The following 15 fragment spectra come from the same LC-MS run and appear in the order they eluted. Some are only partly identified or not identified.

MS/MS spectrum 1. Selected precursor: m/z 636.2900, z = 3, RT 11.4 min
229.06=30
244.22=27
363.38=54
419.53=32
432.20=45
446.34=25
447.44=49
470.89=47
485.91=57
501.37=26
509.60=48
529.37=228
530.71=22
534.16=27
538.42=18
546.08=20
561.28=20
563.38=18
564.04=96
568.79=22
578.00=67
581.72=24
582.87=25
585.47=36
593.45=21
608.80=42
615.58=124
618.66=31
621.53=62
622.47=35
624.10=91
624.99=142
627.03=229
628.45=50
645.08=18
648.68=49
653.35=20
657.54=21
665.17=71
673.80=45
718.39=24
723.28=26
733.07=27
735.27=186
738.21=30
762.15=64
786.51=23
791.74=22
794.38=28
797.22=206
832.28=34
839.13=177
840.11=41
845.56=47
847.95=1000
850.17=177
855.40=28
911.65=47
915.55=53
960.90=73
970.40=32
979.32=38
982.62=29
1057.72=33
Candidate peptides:
1. VITGKEDNAEDSSDSN[Deamidated]PK (prob. 0.95)
Mass error: +2.2 ppm | Residues whose order the peaks leave open: V1-I2, G4-E6, N8-A9, S15-N16, P17-K18
Peak assignments: 244.22 is y2+, 446.34 is y4+, 561.28 is y5+, 735.27 is y7+, 850.17 is y8+, 979.32 is y9+, 582.87 is y11++, 797.22 is y15++, 847.95 is y16++, 628.45 is b6+, 1057.72 is b10+, 529.37 is b10++, 673.80 is b13++, 839.13 is y16-H2O++

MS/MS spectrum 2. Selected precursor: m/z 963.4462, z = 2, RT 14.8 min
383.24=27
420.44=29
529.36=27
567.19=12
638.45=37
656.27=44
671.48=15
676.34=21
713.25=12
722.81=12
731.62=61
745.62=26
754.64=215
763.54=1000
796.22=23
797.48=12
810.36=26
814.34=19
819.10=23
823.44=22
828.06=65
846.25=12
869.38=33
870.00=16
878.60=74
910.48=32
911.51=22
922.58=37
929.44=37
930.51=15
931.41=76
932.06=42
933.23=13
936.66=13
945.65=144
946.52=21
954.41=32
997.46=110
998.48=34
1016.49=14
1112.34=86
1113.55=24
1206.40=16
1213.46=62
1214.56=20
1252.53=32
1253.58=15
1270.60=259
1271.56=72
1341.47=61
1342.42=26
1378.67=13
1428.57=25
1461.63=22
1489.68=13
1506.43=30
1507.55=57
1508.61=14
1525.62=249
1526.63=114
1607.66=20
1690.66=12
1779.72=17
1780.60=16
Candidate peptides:
1. GLTEPSAGTDSSM[Oxidation]QQTTAK (prob. 0.99)
Mass error: +4.9 ppm | Residues whose order the peaks leave open: G1-L2, T17-A18
Peak assignments: 420.44 is y4+, 676.34 is y6+, 823.44 is y7+, 910.48 is y8+, 997.46 is y9+, 1112.34 is y10+, 1213.46 is y11+, 1270.60 is y12+, 1341.47 is y13+, 1428.57 is y14+, 1525.62 is y15+, 763.54 is y15++, 828.06 is y16++, 878.60 is y17++, 656.27 is b7+, 814.34 is b9+, 929.44 is b10+, 1016.49 is b11+, 1506.43 is b15+, 1607.66 is b16+, 1779.72 is b18+, 1252.53 is y12-H2O+, 1507.55 is y15-H2O+, 869.38 is y17-H2O++, 383.24 is b4-H2O+, 638.45 is b7-H2O+, 796.22 is b9-H2O+, 754.64 is y15-H2O++ or y15-NH3++, 954.41 is p-H2O++, 930.51 is b10+ 13C, 1214.56 is y11+ 13C, 1271.56 is y12+ 13C, 1342.42 is y13+ 13C, 1526.63 is y15+ 13C, 1780.60 is b18+ 13C

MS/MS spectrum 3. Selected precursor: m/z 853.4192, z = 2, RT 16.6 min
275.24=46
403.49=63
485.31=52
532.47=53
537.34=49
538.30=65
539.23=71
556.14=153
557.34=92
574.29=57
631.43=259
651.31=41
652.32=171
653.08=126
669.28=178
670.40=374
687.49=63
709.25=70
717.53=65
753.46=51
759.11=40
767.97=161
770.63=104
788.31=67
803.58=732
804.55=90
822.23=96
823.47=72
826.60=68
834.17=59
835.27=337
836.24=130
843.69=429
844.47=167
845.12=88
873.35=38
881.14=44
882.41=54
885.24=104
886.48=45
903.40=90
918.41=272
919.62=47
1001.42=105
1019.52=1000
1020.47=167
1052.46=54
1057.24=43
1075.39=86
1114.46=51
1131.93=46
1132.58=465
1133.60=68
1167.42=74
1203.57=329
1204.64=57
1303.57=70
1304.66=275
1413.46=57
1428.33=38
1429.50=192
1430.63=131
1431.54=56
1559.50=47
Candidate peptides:
1. GNTETAITDGDVEGAKK (prob. 0.99)
Mass error: +4.2 ppm | Residues whose order the peaks leave open: G1-N2, G10-D11, G14-A15
Peak assignments: 275.24 is y2+, 532.47 is y5+, 631.43 is y6+, 803.58 is y8+, 918.41 is y9+, 1019.52 is y10+, 1132.58 is y11+, 1203.57 is y12+, 1304.66 is y13+, 717.53 is y14++, 767.97 is y15++, 574.29 is b6+, 788.31 is b8+, 903.40 is b9+, 1075.39 is b11+, 1303.57 is b13+, 1001.42 is y10-H2O+, 485.31 is b5-H2O+, 556.14 is b6-H2O+, 669.28 is b7-H2O+, 670.40 is b7-NH3+, 885.24 is b9-H2O+, 804.55 is y8+ 13C, 1020.47 is y10+ 13C, 1133.60 is y11+ 13C, 1204.64 is y12+ 13C

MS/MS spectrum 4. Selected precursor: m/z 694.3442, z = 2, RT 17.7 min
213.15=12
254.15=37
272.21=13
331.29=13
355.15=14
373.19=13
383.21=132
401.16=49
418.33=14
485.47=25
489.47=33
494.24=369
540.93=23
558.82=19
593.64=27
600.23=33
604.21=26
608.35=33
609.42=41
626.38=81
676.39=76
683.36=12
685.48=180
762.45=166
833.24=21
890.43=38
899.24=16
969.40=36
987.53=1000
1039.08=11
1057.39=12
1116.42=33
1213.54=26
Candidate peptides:
1. GLTEPGAGTDASGVR (prob. 0.99)
Mass error: -0.1 ppm | Residues whose order the peaks leave open: G1-L2, A11-S12, G13-V14
Peak assignments: 331.29 is y3+, 489.47 is y5+, 604.21 is y6+, 762.45 is y8+, 833.24 is y9+, 890.43 is y10+, 987.53 is y11+, 494.24 is y11++, 1116.42 is y12+, 609.42 is y13++, 272.21 is b3+, 626.38 is b7+, 683.36 is b8+, 1057.39 is b12+, 1213.54 is b14+, 969.40 is y11-H2O+, 485.47 is y11-H2O++, 600.23 is y13-H2O++, 254.15 is b3-H2O+, 383.21 is b4-H2O+, 608.35 is b7-H2O+, 685.48 is p-H2O++

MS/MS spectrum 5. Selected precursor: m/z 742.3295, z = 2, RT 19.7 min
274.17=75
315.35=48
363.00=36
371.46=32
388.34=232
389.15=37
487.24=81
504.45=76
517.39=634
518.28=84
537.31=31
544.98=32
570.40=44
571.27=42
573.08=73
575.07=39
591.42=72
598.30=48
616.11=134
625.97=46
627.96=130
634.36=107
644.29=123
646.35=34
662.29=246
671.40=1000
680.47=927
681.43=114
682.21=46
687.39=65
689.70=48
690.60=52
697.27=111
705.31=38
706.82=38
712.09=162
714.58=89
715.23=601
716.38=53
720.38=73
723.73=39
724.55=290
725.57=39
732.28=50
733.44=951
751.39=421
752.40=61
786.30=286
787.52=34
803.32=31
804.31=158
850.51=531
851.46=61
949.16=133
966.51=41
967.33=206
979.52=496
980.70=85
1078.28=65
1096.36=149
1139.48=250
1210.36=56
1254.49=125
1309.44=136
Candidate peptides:
1. AASN[Deamidated]C[Carbamidomethyl]EVAYENVR (prob. 0.99)
Mass error: +2.4 ppm | Residues whose order the peaks leave open: none
Peak assignments: 274.17 is y2+, 388.34 is y3+, 517.39 is y4+, 680.47 is y5+, 751.39 is y6+, 850.51 is y7+, 979.52 is y8+, 1139.48 is y9+, 570.40 is y9++, 1254.49 is y10+, 627.96 is y10++, 671.40 is y11++, 706.82 is y12++, 634.36 is b6+, 804.31 is b8+, 967.33 is b9+, 1096.36 is b10+, 1210.36 is b11+, 1309.44 is b12+, 487.24 is b5-H2O+, 616.11 is b6-H2O+, 715.23 is b7-H2O+, 786.30 is b8-H2O+, 1078.28 is b10-H2O+, 705.31 is a7+, 662.29 is y5-H2O+ or y11-H2O++, 733.44 is p-H2O++, 389.15 is y3+ 13C, 518.28 is y4+ 13C, 681.43 is y5+ 13C, 752.40 is y6+ 13C, 851.46 is y7+ 13C, 980.70 is y8+ 13C

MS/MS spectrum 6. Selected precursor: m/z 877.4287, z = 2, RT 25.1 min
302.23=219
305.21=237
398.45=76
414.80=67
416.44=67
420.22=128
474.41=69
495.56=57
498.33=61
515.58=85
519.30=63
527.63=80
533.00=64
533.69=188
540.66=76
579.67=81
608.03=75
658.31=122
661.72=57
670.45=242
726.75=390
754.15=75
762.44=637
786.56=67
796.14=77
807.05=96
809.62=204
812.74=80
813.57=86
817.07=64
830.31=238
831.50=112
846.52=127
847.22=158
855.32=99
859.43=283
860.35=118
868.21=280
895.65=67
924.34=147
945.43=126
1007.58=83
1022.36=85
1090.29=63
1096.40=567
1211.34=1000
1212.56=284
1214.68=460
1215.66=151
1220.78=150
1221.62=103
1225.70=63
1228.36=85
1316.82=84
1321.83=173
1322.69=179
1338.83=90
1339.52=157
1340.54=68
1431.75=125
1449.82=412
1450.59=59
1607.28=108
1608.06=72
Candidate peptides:
1. TEALKDGDDYIIN[Deamidated]GTK (prob. 0.99)
Mass error: +0.6 ppm | Residues whose order the peaks leave open: T1-E2, G7-D8, Y10-I12, G14-K16
Peak assignments: 305.21 is y3+, 420.22 is y4+, 809.62 is y7+, 924.34 is y8+, 1096.40 is y10+, 1211.34 is y11+, 1339.52 is y12+, 670.45 is y12++, 726.75 is y13++, 762.44 is y14++, 302.23 is b3+, 658.31 is b6+, 830.31 is b8+, 945.43 is b9+, 1449.82 is b13+, 1322.69 is y12-NH3+, 1090.29 is b10-H2O+, 1431.75 is b13-H2O+, 868.21 is p-H2O++, 831.50 is b8+ 13C, 1340.54 is y12+ 13C

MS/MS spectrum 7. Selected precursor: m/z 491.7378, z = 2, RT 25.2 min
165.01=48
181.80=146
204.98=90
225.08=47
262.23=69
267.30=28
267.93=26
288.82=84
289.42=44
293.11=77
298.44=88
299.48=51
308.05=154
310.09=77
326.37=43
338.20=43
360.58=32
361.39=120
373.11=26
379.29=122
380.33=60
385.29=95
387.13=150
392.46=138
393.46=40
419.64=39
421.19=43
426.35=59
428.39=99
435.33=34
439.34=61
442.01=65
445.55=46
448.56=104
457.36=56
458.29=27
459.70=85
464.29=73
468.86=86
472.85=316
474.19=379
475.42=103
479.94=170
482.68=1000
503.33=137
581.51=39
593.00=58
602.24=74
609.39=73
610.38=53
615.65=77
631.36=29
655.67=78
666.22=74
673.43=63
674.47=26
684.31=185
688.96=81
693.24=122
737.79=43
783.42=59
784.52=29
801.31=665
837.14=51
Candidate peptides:
1. GIQGM[Oxidation]GLQY (prob. 0.95)
Mass error: +2.1 ppm | Residues whose order the peaks leave open: G1-Q3, G4-M5, G6-L7
Peak assignments: 181.80 is y1+, 310.09 is y2+, 479.94 is y4+, 684.31 is y6+, 503.33 is b5+, 673.43 is b7+, 801.31 is b8+, 293.11 is y2-NH3+, 338.20 is b4-H2O+, 783.42 is b8-H2O+, 482.68 is p-H2O++, 674.47 is b7+ 13C, 784.52 is b8-H2O+ 13C

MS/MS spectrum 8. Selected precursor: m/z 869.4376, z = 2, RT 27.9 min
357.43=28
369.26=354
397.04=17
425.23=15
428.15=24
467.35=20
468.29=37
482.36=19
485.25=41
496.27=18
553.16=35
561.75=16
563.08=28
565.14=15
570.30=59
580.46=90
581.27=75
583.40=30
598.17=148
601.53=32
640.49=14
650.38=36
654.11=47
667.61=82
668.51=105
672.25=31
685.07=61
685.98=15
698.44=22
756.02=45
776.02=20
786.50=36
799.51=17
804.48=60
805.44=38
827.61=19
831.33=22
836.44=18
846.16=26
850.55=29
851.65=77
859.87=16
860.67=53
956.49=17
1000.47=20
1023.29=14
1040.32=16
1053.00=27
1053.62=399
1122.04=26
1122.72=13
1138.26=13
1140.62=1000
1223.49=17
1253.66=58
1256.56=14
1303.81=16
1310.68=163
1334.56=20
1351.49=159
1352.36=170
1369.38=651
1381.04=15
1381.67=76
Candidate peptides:
1. NLEAGISPEEDTLPPR (prob. 0.99)
Mass error: +1.5 ppm | Residues whose order the peaks leave open: N1-L2, P8-E10, P14-R16
Peak assignments: 369.26 is y3+, 482.36 is y4+, 583.40 is y5+, 698.44 is y6+, 1053.62 is y9+, 1140.62 is y10+, 1253.66 is y11+, 1310.68 is y12+, 1381.67 is y13+, 756.02 is y14++, 428.15 is b4+, 485.25 is b5+, 598.17 is b6+, 1256.56 is b12+, 468.29 is b5-NH3+, 580.46 is b6-H2O+, 668.51 is b7-NH3+, 570.30 is a6+, 860.67 is p-H2O++

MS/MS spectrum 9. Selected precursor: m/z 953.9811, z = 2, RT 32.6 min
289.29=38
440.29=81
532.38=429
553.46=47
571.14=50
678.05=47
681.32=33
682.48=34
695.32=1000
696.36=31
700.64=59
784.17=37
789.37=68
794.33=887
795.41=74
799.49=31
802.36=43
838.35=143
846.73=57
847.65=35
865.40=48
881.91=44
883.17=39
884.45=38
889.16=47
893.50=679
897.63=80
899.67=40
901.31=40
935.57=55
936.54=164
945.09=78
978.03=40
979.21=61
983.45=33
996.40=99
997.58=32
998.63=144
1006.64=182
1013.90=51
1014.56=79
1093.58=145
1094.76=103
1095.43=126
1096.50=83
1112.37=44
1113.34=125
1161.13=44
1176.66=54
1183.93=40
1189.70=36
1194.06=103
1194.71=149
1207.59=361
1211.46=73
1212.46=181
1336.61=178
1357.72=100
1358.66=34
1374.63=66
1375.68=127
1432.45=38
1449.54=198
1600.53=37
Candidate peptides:
1. ITN[Deamidated]GALENSIVVYNENR (prob. 0.95)
Mass error: +2.3 ppm | Residues whose order the peaks leave open: T2-N3, G4-A5, N14-E15, N16-R17
Peak assignments: 289.29 is y2+, 532.38 is y4+, 695.32 is y5+, 794.33 is y6+, 893.50 is y7+, 1006.64 is y8+, 1093.58 is y9+, 1207.59 is y10+, 1336.61 is y11+, 1449.54 is y12+, 789.37 is y14++, 897.63 is y16++, 571.14 is b6+, 901.31 is b9+, 1014.56 is b10+, 1113.34 is b11+, 1212.46 is b12+, 1375.68 is b13+, 1189.70 is y10-H2O+, 440.29 is b5-H2O+, 553.46 is b6-H2O+, 682.48 is b7-H2O+, 884.45 is b9-NH3+, 996.40 is b10-H2O+, 1095.43 is b11-H2O+, 1194.71 is b12-H2O+, 1357.72 is b13-H2O+, 945.09 is p-H2O++, 696.36 is y5+ 13C, 795.41 is y6+ 13C, 1094.76 is y9+ 13C

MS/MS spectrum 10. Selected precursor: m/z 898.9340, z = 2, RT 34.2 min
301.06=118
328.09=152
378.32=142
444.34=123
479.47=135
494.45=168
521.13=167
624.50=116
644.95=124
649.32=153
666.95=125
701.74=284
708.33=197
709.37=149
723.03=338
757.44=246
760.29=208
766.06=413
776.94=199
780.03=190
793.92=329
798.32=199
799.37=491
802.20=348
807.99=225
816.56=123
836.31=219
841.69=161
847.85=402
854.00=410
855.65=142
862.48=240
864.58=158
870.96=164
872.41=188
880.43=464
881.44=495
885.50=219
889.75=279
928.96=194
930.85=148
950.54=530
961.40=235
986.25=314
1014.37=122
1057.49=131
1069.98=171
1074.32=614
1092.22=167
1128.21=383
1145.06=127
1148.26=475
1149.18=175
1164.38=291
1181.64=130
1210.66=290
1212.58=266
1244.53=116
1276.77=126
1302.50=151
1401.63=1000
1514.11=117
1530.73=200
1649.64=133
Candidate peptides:
1. GYWNKPTNINNVETF (prob. 0.99)
Mass error: +0.3 ppm | Residues whose order the peaks leave open: G1-N4, P6-T7
Peak assignments: 723.03 is y6+, 836.31 is y7+, 950.54 is y8+, 1148.26 is y10+, 1276.77 is y11+, 521.13 is b4+, 649.32 is b5+, 961.40 is b8+, 1074.32 is b9+, 1302.50 is b11+, 1401.63 is b12+, 1530.73 is b13+, 766.06 is b13++, 816.56 is b14++, 1057.49 is b9-NH3+, 889.75 is p-H2O++, 1149.18 is y10+ 13C

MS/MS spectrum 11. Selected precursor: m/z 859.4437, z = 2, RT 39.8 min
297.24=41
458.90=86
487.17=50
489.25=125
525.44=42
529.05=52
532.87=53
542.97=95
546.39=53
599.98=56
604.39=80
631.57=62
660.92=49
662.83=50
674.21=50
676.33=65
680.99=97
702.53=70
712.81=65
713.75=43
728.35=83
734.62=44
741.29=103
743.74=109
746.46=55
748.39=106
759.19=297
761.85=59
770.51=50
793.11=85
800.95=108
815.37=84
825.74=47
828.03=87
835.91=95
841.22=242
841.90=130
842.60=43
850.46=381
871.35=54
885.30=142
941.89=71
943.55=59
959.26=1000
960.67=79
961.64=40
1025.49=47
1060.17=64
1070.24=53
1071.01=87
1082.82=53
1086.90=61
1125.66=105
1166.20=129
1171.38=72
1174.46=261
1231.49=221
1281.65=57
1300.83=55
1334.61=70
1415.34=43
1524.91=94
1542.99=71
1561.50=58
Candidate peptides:
1. LLLFGSQPNSDELER (prob. 0.99)
Mass error: +2.7 ppm | Residues whose order the peaks leave open: L3-F4, S6-Q7, P8-N9, S10-D11, E12-R15
Peak assignments: 546.39 is y4+, 748.39 is y6+, 959.26 is y8+, 1174.46 is y10+, 1231.49 is y11+, 746.46 is y13++, 487.17 is b4+, 759.19 is b7+, 680.99 is y12-H2O++, 741.29 is b7-H2O+, 850.46 is p-H2O++

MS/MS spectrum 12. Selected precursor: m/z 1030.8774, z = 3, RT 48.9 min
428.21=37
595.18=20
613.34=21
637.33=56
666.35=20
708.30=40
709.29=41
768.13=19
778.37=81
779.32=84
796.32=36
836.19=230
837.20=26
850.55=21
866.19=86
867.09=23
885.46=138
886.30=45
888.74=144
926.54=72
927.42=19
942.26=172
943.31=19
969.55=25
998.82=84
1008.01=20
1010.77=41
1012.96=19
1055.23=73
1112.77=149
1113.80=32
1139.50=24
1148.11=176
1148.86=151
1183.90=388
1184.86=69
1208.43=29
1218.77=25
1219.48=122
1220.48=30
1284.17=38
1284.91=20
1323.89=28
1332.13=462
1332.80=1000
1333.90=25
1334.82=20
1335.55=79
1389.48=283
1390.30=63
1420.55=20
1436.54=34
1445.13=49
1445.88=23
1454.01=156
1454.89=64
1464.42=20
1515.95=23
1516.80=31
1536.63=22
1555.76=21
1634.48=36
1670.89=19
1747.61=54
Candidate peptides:
1. AIENPEAAADLLLVDNPEIDRDLAVASQK (prob. 0.90)
Mass error: +7.2 ppm | Residues whose order the peaks leave open: A1-I2, P5-E6, N16-K29
Peak assignments: 1555.76 is y14+, 1670.89 is y15+, 836.19 is y15++, 885.46 is y16++, 942.26 is y17++, 998.82 is y18++, 1055.23 is y19++, 1112.77 is y20++, 1148.11 is y21++, 1183.90 is y22++, 1219.48 is y23++, 1332.13 is y25++, 888.74 is y25+++, 1389.48 is y26++, 1454.01 is y27++, 428.21 is b4+, 796.32 is b8+, 1208.43 is b12+, 637.33 is b6-NH3+, 708.30 is b7-NH3+, 779.32 is b8-NH3+, 778.37 is y14++ or b8-H2O+

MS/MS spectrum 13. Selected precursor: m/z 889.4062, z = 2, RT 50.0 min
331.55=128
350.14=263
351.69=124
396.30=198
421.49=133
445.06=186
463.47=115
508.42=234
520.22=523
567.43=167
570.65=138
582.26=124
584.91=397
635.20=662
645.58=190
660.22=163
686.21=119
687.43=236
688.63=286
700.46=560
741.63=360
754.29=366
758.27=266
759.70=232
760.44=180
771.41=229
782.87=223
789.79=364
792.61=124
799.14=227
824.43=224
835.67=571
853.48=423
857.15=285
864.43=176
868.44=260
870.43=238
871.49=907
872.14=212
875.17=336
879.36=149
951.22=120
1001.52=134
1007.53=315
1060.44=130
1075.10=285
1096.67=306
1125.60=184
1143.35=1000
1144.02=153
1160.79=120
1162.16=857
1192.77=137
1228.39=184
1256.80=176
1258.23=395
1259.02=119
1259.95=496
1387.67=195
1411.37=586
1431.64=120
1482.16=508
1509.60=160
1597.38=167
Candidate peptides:
1. VC[Carbamidomethyl]FLDPFQGTVM[Oxidation]ANY (prob. 0.50)
Peak assignments: 771.41 is y7+, 1143.35 is y10+, 1258.23 is y11+, 520.22 is b4+, 635.20 is b5+, 879.36 is b7+, 1007.53 is b8+, 1411.37 is b12+

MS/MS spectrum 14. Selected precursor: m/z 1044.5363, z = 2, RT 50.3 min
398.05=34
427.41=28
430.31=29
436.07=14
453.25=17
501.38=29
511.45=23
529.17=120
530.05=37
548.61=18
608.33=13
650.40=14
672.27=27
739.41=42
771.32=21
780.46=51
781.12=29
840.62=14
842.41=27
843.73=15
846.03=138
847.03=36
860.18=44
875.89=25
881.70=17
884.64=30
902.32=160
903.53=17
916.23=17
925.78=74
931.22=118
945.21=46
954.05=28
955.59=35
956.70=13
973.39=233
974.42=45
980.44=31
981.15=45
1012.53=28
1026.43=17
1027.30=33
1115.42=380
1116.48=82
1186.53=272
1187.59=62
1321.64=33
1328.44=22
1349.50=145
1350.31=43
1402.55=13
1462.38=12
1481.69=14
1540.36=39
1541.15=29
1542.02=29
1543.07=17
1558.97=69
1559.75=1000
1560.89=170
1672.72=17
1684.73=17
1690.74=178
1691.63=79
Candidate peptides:
1. GAVGIMPIYAPEELVHATGY (prob. 0.90)
Mass error: +8.8 ppm | Residues whose order the peaks leave open: G1-A2, G4-I5, P7-I8, P11-E13, L14-Y20
Peak assignments: 1115.42 is y10+, 1186.53 is y11+, 1349.50 is y12+, 1559.75 is y14+, 780.46 is y14++, 1690.74 is y15+, 846.03 is y15++, 931.22 is y17++, 980.44 is y18++, 398.05 is b5+, 529.17 is b6+, 739.41 is b8+, 973.39 is b10+, 1328.44 is b13+, 771.32 is y14-H2O++, 1672.72 is y15-H2O+, 902.32 is b9+ or y16++, 974.42 is b10+ 13C, 1116.48 is y10+ 13C, 1187.59 is y11+ 13C, 1350.31 is y12+ 13C, 1560.89 is y14+ 13C, 1691.63 is y15+ 13C

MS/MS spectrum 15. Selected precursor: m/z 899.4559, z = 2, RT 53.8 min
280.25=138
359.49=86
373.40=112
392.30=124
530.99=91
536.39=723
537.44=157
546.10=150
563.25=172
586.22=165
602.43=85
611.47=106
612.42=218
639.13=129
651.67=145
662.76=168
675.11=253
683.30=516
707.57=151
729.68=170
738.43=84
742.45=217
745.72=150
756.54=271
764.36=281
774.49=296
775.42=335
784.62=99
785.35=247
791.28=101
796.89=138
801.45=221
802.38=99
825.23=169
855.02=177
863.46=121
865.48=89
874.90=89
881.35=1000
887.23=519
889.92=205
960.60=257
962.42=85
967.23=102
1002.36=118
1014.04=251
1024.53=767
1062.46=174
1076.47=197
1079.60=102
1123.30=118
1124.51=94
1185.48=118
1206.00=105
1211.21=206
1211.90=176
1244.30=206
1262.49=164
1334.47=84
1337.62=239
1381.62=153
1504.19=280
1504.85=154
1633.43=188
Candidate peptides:
1. TLSDEEVLDLFNQFK (prob. 0.99)
Mass error: +7.8 ppm | Residues whose order the peaks leave open: T1-D4, N12-Q13, F14-K15
Peak assignments: 536.39 is y4+, 683.30 is y5+, 1024.53 is y8+, 1381.62 is y11+, 546.10 is b5+, 675.11 is b6+, 774.49 is b7+, 887.23 is b8+, 1002.36 is b9+, 1262.49 is b11+, 1504.85 is b13+, 537.44 is y4+ 13C

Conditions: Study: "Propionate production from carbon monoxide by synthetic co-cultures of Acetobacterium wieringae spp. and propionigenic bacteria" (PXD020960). The study covers Acetobacterium wieringae and Anaerotignum neopropionicum DSM 3847. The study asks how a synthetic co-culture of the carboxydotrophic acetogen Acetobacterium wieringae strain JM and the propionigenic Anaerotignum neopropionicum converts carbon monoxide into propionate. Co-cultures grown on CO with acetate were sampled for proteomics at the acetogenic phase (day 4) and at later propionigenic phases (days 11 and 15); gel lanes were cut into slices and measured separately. The digest was prepared with trypsin. MS/MS on LTQ Orbitrap, fragmentation by CID. Fragment masses are of low resolution, good to about 0.5 m/z.